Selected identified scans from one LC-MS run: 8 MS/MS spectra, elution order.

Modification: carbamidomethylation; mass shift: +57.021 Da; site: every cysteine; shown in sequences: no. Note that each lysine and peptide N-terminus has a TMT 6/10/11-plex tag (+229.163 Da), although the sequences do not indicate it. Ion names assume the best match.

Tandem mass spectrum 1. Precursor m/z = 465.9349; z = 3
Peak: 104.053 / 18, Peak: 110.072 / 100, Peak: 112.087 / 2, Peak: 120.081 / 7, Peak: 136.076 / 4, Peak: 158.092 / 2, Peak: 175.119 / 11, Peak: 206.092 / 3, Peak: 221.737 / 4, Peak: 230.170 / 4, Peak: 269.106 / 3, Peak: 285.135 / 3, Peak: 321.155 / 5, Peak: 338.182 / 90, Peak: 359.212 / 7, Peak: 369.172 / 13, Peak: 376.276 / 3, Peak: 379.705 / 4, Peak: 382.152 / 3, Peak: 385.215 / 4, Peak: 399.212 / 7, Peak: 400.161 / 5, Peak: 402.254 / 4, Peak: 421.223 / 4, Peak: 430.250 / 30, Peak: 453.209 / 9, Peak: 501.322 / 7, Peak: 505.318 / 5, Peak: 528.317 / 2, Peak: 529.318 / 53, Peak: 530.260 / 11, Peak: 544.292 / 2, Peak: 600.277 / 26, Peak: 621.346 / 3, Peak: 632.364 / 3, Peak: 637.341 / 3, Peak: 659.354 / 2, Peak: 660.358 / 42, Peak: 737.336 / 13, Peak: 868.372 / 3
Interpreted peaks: 376.276 y1+, 505.318 y2+, 359.212 b1+, 544.292 b3+, 120.081 imm(F), 230.170 tag ion
Peptide matches:
* EQGFTVEK	0.90
Monoisotopic mass: 1394.7811 Da | Precursor mass error: +1.2 ppm | Explained intensity: 5% | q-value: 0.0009 | Protein: Methionine biosynthesis protein MetW (metW, A0ABX6NGH1) | Position in protein: 158-165
Probable co-eluting peptide: EAVMHFDYR (3+), giving 175.119 y1+, 338.182 y2+, 430.250 b2+, 453.209 y3+, 529.318 b3+, 600.277 y4+, 660.358 b4+, 737.336 y5+, 868.372 y6+

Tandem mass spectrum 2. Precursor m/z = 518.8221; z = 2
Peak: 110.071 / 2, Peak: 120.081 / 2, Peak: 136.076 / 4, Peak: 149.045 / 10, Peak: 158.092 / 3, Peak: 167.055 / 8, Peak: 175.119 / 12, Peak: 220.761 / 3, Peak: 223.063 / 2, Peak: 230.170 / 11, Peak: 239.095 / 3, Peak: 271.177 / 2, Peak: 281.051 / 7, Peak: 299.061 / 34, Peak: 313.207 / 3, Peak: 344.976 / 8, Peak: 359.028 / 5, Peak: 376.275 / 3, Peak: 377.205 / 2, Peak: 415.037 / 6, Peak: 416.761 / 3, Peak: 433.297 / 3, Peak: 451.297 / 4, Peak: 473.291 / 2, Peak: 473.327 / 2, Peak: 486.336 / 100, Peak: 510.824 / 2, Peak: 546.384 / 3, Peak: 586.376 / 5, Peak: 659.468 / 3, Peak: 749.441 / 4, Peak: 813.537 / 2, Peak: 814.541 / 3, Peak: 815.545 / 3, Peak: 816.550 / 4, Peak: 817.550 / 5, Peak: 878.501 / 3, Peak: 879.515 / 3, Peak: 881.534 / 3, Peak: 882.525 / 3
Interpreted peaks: 175.119 y1+, 473.291 b3+, 586.376 b4+, 749.441 b5+, 158.092 y1-NH3+, 271.177 y2-NH3+, 136.076 imm(Y), 230.170 tag ion
Peptide matches:
* TAALYLR	0.90
Monoisotopic mass: 1035.6280 Da | Precursor mass error: +1.6 ppm | Explained intensity: 15% | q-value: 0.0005

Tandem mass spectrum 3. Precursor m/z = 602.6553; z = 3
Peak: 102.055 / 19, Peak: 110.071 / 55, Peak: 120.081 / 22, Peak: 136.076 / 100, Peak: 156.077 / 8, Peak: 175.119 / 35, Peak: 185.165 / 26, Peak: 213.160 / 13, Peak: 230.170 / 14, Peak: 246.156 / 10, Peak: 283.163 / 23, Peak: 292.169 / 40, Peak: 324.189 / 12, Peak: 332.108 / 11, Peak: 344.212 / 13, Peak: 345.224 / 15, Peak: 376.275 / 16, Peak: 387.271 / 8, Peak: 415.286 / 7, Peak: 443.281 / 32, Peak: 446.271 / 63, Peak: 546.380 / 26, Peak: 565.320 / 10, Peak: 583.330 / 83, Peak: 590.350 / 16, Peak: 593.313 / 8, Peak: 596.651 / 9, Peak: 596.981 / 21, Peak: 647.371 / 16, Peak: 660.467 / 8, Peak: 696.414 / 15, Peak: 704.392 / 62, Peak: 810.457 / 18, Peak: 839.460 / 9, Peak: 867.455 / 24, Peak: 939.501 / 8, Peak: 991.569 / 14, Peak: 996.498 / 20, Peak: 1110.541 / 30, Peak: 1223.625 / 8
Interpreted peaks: 175.119 y1+, 246.156 y2+, 345.224 y3+, 446.271 y4+, 583.330 y5+, 292.169 y5++, 696.414 y6+, 810.457 y7+, 939.501 y8+, 344.212 b1+, 443.281 b2+, 590.350 b3+, 647.371 b4+, 704.392 b5+, 867.455 b6+, 996.498 b7+, 1110.541 b8+, 1223.625 b9+, 565.320 y5-H2O+, 283.163 y5-H2O++, 415.286 a2+, 839.460 a6+, 596.651 prec-H2O+++, 596.981 prec-NH3+++, 102.055 imm(E), 110.071 imm(H), 120.081 imm(F), 136.076 imm(Y), 230.170 tag ion
Peptide matches:
* NVFGGYENIHTVAR	0.99
Monoisotopic mass: 1804.9423 Da | Precursor mass error: +1.0 ppm | Explained intensity: 84% | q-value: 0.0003

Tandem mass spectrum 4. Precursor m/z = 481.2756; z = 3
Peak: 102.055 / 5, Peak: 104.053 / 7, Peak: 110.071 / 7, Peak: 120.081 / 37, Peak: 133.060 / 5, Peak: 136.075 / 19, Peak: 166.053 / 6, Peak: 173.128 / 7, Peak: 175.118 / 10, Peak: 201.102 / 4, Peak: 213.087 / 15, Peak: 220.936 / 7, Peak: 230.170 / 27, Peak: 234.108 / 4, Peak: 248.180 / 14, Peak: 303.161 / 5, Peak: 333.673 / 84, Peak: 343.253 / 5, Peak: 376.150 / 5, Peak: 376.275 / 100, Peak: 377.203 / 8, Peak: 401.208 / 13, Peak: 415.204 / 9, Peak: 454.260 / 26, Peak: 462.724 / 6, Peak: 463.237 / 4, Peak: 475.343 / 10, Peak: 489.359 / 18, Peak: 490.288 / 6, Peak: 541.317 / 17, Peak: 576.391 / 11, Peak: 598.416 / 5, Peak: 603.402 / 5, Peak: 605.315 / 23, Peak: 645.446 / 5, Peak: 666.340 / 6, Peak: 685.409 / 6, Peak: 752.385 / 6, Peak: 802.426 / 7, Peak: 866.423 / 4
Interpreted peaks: 376.275 y1+, 489.359 y2+, 576.391 y3+, 377.203 b1+, 490.288 b2+, 605.315 b3+, 752.385 b4+, 866.423 b5+, 541.317 b3-CH4SO+, 802.426 b5-CH4SO+, 104.053 imm(M), 120.081 imm(F), 230.170 tag ion
Peptide matches:
* M[Oxidation]LDFNSIK	0.99
Monoisotopic mass: 1440.8052 Da | Precursor mass error: -0.2 ppm | Explained intensity: 47% | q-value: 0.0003

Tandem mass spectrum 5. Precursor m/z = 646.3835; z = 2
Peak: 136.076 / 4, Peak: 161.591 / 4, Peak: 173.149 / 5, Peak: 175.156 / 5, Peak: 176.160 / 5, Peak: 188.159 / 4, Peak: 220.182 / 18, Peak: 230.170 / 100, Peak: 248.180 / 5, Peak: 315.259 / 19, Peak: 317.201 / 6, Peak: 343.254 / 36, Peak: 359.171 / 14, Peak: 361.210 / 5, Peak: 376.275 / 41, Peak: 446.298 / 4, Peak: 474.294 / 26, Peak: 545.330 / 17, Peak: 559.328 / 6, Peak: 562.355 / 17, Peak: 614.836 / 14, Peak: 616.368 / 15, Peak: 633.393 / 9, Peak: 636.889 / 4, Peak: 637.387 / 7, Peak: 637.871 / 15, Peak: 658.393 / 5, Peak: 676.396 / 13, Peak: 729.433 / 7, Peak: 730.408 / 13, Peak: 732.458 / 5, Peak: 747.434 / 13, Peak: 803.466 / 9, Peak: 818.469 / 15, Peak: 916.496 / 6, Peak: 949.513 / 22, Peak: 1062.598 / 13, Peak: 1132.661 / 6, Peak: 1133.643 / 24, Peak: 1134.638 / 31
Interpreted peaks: 376.275 y1+, 562.355 y2+, 676.396 y3+, 747.434 y4+, 818.469 y5+, 949.513 y6+, 343.254 b1+, 474.294 b2+, 545.330 b3+, 616.368 b4+, 730.408 b5+, 916.496 b6+, 315.259 a1+, 446.298 a2+, 637.871 prec-NH3++, 230.170 tag ion
Peptide matches:
* LMAANWK	0.99
Monoisotopic mass: 1290.7524 Da | Precursor mass error: +0.0 ppm | Explained intensity: 63% | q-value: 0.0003 | Protein: Triosephosphate isomerase (tpiA, A0ABX6NBZ8) | Position in protein: 4-10

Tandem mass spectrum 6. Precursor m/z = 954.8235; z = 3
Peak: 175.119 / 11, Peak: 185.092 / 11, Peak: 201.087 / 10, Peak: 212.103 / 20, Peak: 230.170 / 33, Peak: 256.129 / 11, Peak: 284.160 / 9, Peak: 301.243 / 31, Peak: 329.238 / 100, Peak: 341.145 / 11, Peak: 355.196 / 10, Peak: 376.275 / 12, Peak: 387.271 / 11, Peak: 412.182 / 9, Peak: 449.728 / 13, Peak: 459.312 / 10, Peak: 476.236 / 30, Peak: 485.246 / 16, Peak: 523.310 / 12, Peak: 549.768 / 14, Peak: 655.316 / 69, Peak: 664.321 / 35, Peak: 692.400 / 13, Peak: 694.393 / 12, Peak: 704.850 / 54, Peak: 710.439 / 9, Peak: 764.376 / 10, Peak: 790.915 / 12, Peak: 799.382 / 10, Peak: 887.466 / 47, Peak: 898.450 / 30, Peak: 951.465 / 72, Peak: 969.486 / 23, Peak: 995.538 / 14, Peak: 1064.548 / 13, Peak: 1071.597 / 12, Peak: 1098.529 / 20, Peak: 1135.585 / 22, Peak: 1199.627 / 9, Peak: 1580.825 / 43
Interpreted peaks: 376.275 y1+, 523.310 y2+, 951.465 y6+, 476.236 y6++, 1064.548 y7+, 1135.585 y8+, 799.382 b5+, 898.450 b6+, 969.486 b7+, 1098.529 b8+, 459.312 y2-CH4SO+, 887.466 y6-CH4SO+, 230.170 tag ion
Peptide matches:
* YSGDFVAEQTVTTVALPSEDM[Oxidation]K	0.90
Monoisotopic mass: 2861.4410 Da | Precursor mass error: +2.7 ppm | Explained intensity: 37% | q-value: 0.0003 | Protein: Ribonuclease Y (rny, A0A6P1ZJR1) | Position in protein: 201-222
Probable co-eluting peptide: VPVANPLTEEQDVLR (2+), giving 175.119 y1+, 387.271 y3+, 710.439 b5+, 1199.627 y10+, 1580.825 y14+

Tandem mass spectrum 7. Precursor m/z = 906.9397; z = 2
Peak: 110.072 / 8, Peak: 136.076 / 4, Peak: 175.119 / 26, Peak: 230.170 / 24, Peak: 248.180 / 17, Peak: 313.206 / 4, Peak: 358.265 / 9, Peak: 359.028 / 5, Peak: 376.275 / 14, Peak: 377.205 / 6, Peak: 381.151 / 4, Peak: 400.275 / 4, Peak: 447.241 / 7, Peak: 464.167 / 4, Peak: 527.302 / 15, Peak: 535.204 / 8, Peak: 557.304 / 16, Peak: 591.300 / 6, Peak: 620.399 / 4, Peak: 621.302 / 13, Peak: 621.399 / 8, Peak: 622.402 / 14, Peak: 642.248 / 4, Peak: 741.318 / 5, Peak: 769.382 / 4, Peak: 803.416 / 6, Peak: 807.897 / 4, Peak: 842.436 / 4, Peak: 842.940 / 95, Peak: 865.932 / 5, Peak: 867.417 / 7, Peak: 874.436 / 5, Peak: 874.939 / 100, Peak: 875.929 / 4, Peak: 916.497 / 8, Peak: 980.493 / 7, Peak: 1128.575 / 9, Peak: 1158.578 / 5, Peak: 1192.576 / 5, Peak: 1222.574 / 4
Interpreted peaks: 175.119 y1+, 621.302 y5+, 1222.574 y10+, 377.205 b1+, 591.300 b3+, 867.417 b5+, 980.493 b6+, 1192.576 b8+, 557.304 y5-CH4SO+, 769.382 y7-CH4SO+, 1158.578 y10-CH4SO+, 527.302 b3-CH4SO+, 803.416 b5-CH4SO+, 916.497 b6-CH4SO+, 1128.575 b8-CH4SO+, 874.939 prec-CH4SO++, 230.170 tag ion
Peptide matches:
* M[Oxidation]VDFEIPDAM[Oxidation]LDR	0.90
Monoisotopic mass: 1811.8637 Da | Precursor mass error: +0.7 ppm | Explained intensity: 52% | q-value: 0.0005 | Protein: Trigger factor (tig, A0A6P1ZGE1) | Position in protein: 299-311

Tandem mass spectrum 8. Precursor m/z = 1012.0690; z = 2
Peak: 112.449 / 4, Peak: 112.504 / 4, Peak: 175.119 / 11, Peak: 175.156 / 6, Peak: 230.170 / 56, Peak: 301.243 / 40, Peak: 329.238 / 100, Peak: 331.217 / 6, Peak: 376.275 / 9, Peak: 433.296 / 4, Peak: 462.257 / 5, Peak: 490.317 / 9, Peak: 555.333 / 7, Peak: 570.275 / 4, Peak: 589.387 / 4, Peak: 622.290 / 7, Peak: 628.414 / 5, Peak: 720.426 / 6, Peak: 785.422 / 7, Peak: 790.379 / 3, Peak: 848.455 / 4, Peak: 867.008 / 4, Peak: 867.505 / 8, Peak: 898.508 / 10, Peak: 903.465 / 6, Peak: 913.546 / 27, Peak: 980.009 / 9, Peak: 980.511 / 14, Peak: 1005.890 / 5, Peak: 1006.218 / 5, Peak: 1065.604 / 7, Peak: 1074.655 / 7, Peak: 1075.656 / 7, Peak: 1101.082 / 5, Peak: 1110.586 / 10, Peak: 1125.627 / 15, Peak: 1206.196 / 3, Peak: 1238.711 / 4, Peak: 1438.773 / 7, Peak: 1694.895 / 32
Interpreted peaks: 175.119 y1+, 628.414 y6+, 913.546 y9+, 1125.627 y11+, 1238.711 y12+, 1694.895 y16+, 329.238 b1+, 555.333 b3+, 785.422 b5+, 898.508 b6+, 1110.586 b8+, 301.243 a1+, 570.275 internal PETEL, 230.170 tag ion
Peptide matches:
* VPETELPDGVEIGAVLR	0.90
Monoisotopic mass: 2022.1200 Da | Precursor mass error: +1.7 ppm | Explained intensity: 67% | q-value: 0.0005 | Protein: Peptidyl-prolyl cis-trans isomerase (DQK91_18360, A0A6P1ZF70) | Position in protein: 80-96

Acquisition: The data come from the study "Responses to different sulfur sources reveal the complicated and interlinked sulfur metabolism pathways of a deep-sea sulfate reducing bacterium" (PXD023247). Source organism: Oceanidesulfovibrio marinus. Protease for the digest: trypsin. Fragment spectra were generated by HCD and measured on Q Exactive Plus.